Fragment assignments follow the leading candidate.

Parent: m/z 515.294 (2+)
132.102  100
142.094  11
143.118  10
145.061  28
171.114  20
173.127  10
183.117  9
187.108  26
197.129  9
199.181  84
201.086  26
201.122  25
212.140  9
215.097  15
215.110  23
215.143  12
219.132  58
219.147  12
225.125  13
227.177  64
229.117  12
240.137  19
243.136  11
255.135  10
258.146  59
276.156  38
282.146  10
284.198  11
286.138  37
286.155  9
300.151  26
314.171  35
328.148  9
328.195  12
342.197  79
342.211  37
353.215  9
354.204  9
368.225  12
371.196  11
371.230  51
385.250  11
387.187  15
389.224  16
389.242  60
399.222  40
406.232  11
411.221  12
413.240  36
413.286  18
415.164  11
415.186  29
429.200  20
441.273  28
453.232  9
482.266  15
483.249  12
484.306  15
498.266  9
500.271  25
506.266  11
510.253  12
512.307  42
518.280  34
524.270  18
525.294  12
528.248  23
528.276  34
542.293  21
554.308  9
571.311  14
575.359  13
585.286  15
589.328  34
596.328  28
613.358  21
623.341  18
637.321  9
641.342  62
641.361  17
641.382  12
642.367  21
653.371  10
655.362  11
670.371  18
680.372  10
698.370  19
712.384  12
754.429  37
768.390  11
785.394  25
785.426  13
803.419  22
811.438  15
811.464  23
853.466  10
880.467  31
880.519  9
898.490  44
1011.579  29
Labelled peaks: 132.102 is y1; 219.132 is y2; 276.156 is y3; 389.242 is y4; 518.280 is y5; 589.328 is y6; 803.419 is y8; 227.177 is b2; 342.197 is b3; 441.273 is b4; 512.307 is b5; 641.342 is b6; 754.429 is b7; 811.464 is b8; 898.490 is b9; 201.122 is y2-H2O; 258.146 is y3-H2O; 371.230 is y4-H2O; 500.271 is y5-H2O; 571.311 is y6-H2O; 670.371 is y7-H2O; 785.394 is y8-H2O; 623.341 is b6-H2O; 880.467 is b9-H2O; 199.181 is a2; 613.358 is a6; 143.118 is int(VA-CO); 145.061 is int(GS); 171.114 is int(VA); 201.086 is int(AE); 225.125 is int(EL-H2O); 229.117 is int(LD); 243.136 is int(EL); 314.171 is int(AEL); 371.196 is int(AELG); 387.187 is int(ELGS); 399.222 is int(LDVA); 413.240 is int(VAEL); 415.186 is int(DVAE)
Peptide matches:
  LLDVAELGSL (confidence 0.99)
Calculated mass: 1028.5754 Da
Intensity explained: 60%
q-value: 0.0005
Protein: Leucine-rich HEV glycoprotein (Lrg1, Q91XL1)
Species: Mus musculus
Measured neutral mass: 1028.573 Da
Residues the ladder does not order: none

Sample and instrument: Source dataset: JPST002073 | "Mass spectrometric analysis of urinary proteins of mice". The material is from Mus musculus. Sample conditions: material: urine. Proteolytic enzyme: trypsin. MS used: TripleTOF 5600.